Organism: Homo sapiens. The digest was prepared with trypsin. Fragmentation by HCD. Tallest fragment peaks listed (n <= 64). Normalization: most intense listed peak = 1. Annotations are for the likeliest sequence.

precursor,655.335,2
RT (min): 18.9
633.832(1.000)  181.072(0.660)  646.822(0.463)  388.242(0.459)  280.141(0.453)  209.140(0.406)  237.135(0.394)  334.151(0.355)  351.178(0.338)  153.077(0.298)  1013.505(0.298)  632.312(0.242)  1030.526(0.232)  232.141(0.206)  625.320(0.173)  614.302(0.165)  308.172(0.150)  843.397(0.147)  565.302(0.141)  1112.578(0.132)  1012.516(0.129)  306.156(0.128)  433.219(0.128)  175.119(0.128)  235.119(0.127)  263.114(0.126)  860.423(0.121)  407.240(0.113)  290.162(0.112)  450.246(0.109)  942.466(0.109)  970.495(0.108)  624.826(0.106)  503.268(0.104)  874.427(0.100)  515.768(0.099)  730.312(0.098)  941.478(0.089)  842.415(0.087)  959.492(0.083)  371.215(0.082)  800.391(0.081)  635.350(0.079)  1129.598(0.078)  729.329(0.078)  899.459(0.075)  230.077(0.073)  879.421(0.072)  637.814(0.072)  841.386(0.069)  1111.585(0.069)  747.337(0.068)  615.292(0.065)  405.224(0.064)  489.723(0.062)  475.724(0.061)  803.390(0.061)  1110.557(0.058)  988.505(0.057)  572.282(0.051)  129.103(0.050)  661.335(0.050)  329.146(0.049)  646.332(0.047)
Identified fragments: 175.12 (y1) | 232.14 (y2) | 388.24 (y3) | 503.27 (y4) | 632.31 (y5) | 747.34 (y6) | 860.42 (y7) | 959.49 (y8) | 1030.53 (y9) | 515.77 (y9++) | 1129.60 (y10) | 565.30 (y10++) | 181.07 (b1) | 280.14 (b2) | 351.18 (b3) | 450.25 (b4) | 371.22 (y3-NH3) | 614.30 (y5-H2O) | 729.33 (y6-H2O) | 730.31 (y6-NH3) | 842.42 (y7-H2O) | 843.40 (y7-NH3) | 941.48 (y8-H2O) | 942.47 (y8-NH3) | 1012.52 (y9-H2O) | 1013.51 (y9-NH3) | 1111.59 (y10-H2O) | 1112.58 (y10-NH3) | 153.08 (a1) | 646.33 (p-H2O++) | 646.82 (p-NH3++)
Suggested sequence: [Carbamyl]-HVAVLDEDRGR (confidence 0.99)
Mods: carbamylation on the N-terminus; Elemental formula: C53H88N20O19; Theoretical neutral mass: 1308.6535 Da; Intensity explained: 55%; Cleavages seen: 10 of 10; Protein match: Hexokinase-3 (HK3, P52790); Location: 257-267; Neutral mass: 1308.655 Da